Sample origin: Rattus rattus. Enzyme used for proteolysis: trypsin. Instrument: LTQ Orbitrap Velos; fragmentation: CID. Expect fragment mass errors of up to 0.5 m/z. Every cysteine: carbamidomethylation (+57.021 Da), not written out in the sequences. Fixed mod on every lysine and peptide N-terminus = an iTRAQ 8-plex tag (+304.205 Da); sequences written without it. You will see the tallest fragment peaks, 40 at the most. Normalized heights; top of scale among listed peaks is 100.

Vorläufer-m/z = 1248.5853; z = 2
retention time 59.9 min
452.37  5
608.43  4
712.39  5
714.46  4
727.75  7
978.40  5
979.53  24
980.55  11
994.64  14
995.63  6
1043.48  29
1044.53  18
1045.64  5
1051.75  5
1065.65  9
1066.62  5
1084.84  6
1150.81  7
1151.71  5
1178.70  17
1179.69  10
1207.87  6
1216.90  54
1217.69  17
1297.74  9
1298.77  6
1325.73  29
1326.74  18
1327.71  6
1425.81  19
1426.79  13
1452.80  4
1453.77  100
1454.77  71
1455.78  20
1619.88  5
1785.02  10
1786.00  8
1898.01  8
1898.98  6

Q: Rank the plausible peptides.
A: FRCPEALFQPSFLGM[Oxidation]ESC
Est. probability: 0.99
Alternative assignments: none found

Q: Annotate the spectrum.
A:
  452.37 b(1)
  608.43 b(2)
  712.39 y(6)
  994.64 b(5)
  995.63 b(5) M+1
  1043.48 y(9)
  1044.53 y(9) M+1
  1051.75 b(15)^2
  1065.65 b(6)
  1066.62 b(6) M+1
  1178.70 b(7)
  1179.69 b(7) M+1
  1297.74 a(8)
  1325.73 b(8)
  1326.74 b(8) M+1
  1425.81 a(9)
  1453.77 b(9)
  1454.77 b(9) M+1
  1619.88 b(11)-H2O
  1785.02 b(12)
  1786.00 b(12) M+1
  1898.01 b(13)
  1898.98 b(13) M+1